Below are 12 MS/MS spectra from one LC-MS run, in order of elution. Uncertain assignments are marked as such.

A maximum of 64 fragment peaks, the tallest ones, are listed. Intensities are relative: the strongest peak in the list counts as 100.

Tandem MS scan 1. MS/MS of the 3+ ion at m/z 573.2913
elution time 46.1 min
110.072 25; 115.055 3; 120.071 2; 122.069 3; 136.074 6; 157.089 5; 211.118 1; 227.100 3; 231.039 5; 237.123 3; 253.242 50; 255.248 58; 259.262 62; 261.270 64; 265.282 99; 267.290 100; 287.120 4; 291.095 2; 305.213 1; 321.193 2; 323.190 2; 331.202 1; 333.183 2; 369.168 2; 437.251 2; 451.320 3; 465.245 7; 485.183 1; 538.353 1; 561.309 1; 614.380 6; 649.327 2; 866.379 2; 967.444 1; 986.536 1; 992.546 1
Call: (tmtpro)-C(cam)PSC(cam)GTHYK(tmtpro)
Reliability: 90%
Could also be: none
Matched peaks: 110.072 (immonium H), 136.074 (immonium Y), 305.213 (tag ion), 437.251 (a1), 451.320 (y1), 465.245 (b1), 614.380 (y2), 649.327 (b3), 866.379 (b5)

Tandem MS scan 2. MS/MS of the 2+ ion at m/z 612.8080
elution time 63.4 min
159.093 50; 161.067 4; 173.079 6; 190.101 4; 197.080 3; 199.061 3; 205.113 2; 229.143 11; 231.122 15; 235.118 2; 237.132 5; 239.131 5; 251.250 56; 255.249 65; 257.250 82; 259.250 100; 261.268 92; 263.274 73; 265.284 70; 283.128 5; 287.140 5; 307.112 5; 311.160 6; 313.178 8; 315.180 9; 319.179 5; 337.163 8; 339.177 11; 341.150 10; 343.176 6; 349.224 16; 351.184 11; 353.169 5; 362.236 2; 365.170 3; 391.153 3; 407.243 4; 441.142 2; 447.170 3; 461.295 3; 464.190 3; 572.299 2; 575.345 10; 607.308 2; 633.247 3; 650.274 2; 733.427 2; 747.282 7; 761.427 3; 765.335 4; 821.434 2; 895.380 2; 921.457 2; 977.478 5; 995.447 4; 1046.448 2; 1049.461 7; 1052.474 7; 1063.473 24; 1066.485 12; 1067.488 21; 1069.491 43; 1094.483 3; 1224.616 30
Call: (tmtpro)-GVNWC(cam)ER
Reliability: 90%
Could also be: none
Matched peaks: 159.093 (immonium W), 287.140 (y2-NH3), 362.236 (b1), 447.170 (y3-NH3), 464.190 (y3), 575.345 (b3), 633.247 (y4-NH3), 650.274 (y4), 733.427 (a4), 747.282 (y5-NH3), 761.427 (b4), 921.457 (b5), 1224.616 (p)

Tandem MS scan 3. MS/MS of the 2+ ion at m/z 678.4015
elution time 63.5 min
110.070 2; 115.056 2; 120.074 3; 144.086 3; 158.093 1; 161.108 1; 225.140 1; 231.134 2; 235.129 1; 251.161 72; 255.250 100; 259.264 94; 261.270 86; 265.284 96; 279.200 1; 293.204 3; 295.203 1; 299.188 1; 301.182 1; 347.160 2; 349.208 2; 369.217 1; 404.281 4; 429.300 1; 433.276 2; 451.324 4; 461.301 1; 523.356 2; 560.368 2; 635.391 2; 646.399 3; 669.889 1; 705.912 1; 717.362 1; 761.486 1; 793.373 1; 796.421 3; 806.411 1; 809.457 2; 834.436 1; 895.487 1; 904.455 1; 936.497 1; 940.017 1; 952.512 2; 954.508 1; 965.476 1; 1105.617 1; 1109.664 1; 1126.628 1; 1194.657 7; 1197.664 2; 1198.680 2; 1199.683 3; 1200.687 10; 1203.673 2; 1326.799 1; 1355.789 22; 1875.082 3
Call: (tmtpro)-VGVNC(cam)AK(tmtpro)
Reliability: 90%
Could also be: none
Matched peaks: 404.281 (b1), 451.324 (y1), 461.301 (b2), 560.368 (b3), 669.889 (p-NH3²⁺), 796.421 (y4), 834.436 (b5), 895.487 (y5), 952.512 (y6), 1355.789 (p)

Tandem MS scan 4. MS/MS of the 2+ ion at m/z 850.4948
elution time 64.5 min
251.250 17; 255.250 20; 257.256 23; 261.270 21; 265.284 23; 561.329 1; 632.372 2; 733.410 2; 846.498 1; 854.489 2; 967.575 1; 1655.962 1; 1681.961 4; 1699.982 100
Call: (tmtpro)-GAQATLSNTTK(tmtpro)
Reliability: 90%
Could also be: none
Matched peaks: 561.329 (b3), 632.372 (b4), 733.410 (b5), 846.498 (b6), 854.489 (y5), 967.575 (y6), 1699.982 (p)

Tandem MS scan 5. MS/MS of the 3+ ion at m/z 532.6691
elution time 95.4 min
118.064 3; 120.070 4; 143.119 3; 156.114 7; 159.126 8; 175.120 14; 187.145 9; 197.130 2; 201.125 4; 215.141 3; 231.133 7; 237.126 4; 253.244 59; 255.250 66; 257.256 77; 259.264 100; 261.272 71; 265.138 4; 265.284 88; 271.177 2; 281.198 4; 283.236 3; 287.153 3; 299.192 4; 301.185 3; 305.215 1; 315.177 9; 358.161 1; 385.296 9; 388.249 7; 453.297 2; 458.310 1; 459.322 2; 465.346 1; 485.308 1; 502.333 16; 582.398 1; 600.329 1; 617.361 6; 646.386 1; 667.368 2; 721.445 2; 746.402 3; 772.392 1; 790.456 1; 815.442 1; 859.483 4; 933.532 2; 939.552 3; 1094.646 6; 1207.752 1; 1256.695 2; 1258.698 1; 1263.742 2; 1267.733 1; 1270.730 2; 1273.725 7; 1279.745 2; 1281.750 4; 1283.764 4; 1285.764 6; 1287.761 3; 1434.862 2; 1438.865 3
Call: (tmtpro)-K(tmtpro)LEDLTLR
Reliability: 90%
Could also be: none
Matched peaks: 175.120 (y1), 271.177 (y2-NH3), 305.215 (tag ion), 485.308 (y4-NH3), 502.333 (y4), 600.329 (y5-NH3), 617.361 (y5), 646.386 (b6-NH3²⁺), 746.402 (y6), 859.483 (y7), 1207.752 (b5)

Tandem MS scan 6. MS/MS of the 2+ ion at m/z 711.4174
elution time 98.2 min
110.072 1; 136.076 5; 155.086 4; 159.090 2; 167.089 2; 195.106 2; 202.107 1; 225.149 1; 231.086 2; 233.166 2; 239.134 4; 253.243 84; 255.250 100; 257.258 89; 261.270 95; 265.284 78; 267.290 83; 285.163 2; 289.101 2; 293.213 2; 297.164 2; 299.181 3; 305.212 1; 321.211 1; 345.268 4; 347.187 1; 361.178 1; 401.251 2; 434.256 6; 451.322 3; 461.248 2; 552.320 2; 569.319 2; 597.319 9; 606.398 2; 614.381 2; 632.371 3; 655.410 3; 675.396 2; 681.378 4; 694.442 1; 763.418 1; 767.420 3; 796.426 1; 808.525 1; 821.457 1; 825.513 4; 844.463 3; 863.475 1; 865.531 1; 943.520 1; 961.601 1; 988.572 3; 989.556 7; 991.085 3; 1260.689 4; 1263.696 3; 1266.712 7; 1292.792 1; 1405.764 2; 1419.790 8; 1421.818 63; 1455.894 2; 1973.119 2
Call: (tmtpro)-EYIGGFK(tmtpro)
Reliability: 85%
Could also be: something unlisted, probability 15%
Matched peaks: 136.076 (immonium Y), 305.212 (tag ion), 434.256 (b1), 451.322 (y1), 569.319 (a2), 597.319 (b2), 655.410 (y3), 767.420 (b4), 825.513 (y5), 988.572 (y6), 1421.818 (p)

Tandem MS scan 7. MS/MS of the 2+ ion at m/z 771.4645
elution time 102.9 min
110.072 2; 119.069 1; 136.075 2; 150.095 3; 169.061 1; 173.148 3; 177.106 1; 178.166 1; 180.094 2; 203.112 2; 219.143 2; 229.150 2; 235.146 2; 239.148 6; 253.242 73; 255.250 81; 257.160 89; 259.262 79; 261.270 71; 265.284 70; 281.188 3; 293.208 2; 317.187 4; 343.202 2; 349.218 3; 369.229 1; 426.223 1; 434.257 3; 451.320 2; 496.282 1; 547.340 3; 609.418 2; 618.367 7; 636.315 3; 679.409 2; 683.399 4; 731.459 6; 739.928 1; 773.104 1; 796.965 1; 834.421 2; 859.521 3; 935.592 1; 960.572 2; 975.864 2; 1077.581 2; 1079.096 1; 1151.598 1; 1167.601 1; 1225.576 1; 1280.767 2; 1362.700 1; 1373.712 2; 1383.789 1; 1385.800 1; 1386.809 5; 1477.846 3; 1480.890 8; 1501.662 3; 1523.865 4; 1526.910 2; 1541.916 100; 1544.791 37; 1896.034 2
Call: (tmtpro)-ELALQTMK(tmtpro)
Reliability: 90%
Could also be: none
Matched peaks: 434.257 (b1), 451.320 (y1), 547.340 (b2), 683.399 (y3), 731.459 (b4), 859.521 (b5), 960.572 (b6), 1541.916 (p)

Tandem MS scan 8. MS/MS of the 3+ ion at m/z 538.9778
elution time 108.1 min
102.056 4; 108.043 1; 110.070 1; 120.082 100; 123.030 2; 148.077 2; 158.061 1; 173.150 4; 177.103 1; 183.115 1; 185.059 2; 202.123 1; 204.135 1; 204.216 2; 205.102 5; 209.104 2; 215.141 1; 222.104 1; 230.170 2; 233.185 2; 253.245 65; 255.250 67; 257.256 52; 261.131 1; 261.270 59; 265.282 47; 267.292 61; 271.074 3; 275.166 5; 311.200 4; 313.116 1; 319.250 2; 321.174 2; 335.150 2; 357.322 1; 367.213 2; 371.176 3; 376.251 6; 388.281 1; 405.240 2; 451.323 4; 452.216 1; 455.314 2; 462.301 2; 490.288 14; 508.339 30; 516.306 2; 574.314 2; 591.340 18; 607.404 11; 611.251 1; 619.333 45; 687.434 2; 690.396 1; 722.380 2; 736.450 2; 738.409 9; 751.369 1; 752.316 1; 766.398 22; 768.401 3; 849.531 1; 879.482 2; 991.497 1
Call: (tmtpro)-ANEFLEVGK(tmtpro)
Reliability: 90%
Could also be: none
Matched peaks: 120.082 (immonium F), 376.251 (b1), 451.323 (y1), 462.301 (a2), 490.288 (b2), 508.339 (y2), 591.340 (a3), 607.404 (y3), 619.333 (b3), 736.450 (y4), 738.409 (a4), 766.398 (b4), 849.531 (y5), 879.482 (b5), 991.497 (b6-NH3)

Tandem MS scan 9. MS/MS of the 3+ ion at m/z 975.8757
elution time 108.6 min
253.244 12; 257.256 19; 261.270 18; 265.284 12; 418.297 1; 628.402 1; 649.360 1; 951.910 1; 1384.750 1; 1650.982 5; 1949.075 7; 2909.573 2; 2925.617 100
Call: (tmtpro)-LC(cam)ASGAGAAPDPAVEEIK(tmtpro)EK(tmtpro)
Reliability: 60%
Could also be: something unlisted, probability 40%
Matched peaks: 418.297 (b1), 649.360 (b3), 1650.982 (y9), 2925.617 (p)

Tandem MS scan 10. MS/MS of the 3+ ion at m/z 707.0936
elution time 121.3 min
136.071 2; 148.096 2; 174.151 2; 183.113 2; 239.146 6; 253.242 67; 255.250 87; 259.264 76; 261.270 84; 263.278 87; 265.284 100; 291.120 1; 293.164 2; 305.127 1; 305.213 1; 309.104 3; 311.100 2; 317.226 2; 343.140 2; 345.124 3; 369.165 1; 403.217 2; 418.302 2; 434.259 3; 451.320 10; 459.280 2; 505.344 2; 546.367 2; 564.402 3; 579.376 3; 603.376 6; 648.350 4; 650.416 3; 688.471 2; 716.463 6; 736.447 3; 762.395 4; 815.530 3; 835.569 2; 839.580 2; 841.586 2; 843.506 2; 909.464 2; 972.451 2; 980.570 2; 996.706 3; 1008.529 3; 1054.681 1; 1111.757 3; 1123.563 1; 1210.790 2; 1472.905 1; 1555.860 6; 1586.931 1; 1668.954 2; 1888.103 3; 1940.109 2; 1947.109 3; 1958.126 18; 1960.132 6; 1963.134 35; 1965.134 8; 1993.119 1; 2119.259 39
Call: (tmtpro)-EVDNFVDK(tmtpro)LK(tmtpro)
Reliability: 90%
Could also be: none
Matched peaks: 305.213 (tag ion), 434.259 (b1), 451.320 (y1), 564.402 (y2), 648.350 (b3), 736.447 (y7²⁺), 762.395 (b4), 843.506 (y9²⁺), 909.464 (b5), 996.706 (y3), 1008.529 (b6), 1123.563 (b7), 1210.790 (y5), 1555.860 (b8), 1586.931 (y8), 1668.954 (b9), 2119.259 (p)

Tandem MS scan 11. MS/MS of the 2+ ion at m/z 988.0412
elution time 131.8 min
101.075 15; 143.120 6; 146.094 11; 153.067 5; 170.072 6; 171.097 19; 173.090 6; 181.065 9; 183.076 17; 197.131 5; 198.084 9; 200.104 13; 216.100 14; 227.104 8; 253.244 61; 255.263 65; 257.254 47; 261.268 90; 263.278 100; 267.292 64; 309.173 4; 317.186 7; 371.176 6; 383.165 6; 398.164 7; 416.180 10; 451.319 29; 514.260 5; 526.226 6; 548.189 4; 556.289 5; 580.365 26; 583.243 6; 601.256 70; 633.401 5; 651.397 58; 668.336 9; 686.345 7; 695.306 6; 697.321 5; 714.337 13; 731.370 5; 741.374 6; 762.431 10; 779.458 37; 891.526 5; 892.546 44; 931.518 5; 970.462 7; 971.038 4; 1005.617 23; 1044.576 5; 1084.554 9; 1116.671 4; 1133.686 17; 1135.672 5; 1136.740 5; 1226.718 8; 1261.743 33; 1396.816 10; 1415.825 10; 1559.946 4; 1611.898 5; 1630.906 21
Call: (ac)-ASQSQGIQQLLQAEK(tmtpro)
Reliability: 99%
Could also be: none
Matched peaks: 173.090 (a2), 183.076 (b2-H2O), 398.164 (b4-H2O), 416.180 (b4), 451.319 (y1), 526.226 (b5-H2O), 580.365 (y2), 583.243 (b6-H2O), 601.256 (b6), 633.401 (y3-H2O), 651.397 (y3), 686.345 (a7), 697.321 (b7-NH3), 714.337 (b7), 762.431 (y4-NH3), 779.458 (y4), 892.546 (y5), 931.518 (y14²⁺), 970.462 (b9), 1005.617 (y6), 1116.671 (y7-NH3), 1133.686 (y7), 1261.743 (y8)

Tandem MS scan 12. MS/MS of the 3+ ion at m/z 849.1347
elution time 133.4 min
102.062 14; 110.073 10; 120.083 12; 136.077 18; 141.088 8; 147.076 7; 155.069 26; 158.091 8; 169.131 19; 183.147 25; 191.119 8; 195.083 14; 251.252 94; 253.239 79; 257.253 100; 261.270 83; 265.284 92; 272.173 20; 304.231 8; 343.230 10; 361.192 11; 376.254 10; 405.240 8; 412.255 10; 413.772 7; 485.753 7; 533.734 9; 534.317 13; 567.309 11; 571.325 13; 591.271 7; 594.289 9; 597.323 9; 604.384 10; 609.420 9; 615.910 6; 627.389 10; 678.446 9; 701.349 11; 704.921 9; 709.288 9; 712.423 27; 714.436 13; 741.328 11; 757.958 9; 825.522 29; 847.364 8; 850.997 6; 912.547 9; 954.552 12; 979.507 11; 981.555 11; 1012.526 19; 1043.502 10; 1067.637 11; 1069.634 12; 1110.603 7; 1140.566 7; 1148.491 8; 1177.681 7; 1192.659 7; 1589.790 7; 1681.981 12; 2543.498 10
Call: (tmtpro)-AAPPALLEPLQQPVDVSQDPR
Reliability: 90%
Could also be: none
Matched peaks: 158.091 (y1-NH3), 272.173 (y2), 376.254 (b1), 701.349 (y6), 712.423 (b5), 825.522 (b6), 1012.526 (y9), 1067.637 (b8), 1140.566 (y10), 1589.790 (y14-H2O)

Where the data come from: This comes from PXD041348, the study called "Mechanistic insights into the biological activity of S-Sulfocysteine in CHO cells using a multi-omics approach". Origin (species): Cricetulus griseus. The study examines how S-sulfocysteine, a cysteine derivative used in feeds, is taken up and metabolized by antibody-producing CHO-K1 GS cells during a fed-batch process. Cells fed cysteine or S-sulfocysteine were sampled over culture days for metabolomics and TMT-based proteomics. These runs are high-pH fractions of one TMT-multiplexed day-10 proteome sample. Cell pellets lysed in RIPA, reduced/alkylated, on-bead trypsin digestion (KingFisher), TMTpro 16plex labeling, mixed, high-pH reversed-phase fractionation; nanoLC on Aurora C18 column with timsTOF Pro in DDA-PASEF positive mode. Experimental condition: run type: fraction series; strain: CHO-K1 GS; material: cells; extract: tryptic peptides, high pH reversed-phase fraction; fraction: fraction 3. Peptides were generated by digestion with trypsin. MS used: timsTOF Pro.